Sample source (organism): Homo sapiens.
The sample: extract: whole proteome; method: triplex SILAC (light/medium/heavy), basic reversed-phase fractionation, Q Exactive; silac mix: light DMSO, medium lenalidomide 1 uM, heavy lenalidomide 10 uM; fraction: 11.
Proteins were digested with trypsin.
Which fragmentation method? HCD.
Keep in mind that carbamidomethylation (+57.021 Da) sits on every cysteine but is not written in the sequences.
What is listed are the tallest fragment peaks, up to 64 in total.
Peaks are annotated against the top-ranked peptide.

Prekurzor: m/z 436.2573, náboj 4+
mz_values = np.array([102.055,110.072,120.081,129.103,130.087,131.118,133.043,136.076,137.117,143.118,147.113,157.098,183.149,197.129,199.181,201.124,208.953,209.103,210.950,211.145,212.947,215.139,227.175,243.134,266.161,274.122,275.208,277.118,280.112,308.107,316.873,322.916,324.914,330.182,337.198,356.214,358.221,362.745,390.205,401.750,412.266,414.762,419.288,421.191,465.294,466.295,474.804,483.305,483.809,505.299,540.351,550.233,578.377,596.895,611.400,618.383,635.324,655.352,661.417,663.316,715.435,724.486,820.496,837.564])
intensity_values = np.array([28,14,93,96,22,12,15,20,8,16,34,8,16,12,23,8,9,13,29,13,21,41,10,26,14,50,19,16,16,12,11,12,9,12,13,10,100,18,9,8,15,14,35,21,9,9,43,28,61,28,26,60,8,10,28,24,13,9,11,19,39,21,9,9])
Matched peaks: 147.11 y1 +K, 275.21 y2 +K, 412.27 y3 +H, 483.31 y4 +A, 611.40 y5 +K, 724.49 y6 +L, 362.75 y6^2+, 837.56 y7 +L, 419.29 y7^2+, 483.81 y8^2+ +E, 540.35 y9^2+ +L, 596.90 y10^2+ +L, 661.42 y11^2+ +E, 274.12 b2 +IC, 421.19 b3 +F, 550.23 b4 +E, 663.32 b5 +L, 129.10 y1-H2O, 130.09 y1-NH3, 465.29 y4-H2O, 474.80 y8-H2O^2+, 635.32 a5, 199.18 internal LL-CO, 209.10 internal AH, 215.14 internal EL-CO, 227.18 internal LL, 243.13 internal EL, 266.16 internal HK, 277.12 internal FE, 280.11 internal CF-CO, 308.11 internal CF, 337.20 internal KAH, 390.21 internal FEL, 102.06 imm E, 110.07 imm H, 120.08 imm F, 133.04 imm C(cam)
Peptide matches: {"ICFELLELLKAHKK": "very strong"}
Calculated monoisotopic mass: 1740.9960 Da; Precursor mass error: +2.3 ppm; Protein match: Splicing factor 3B subunit 1 (SF3B1, O75533); Protein's organism: Homo sapiens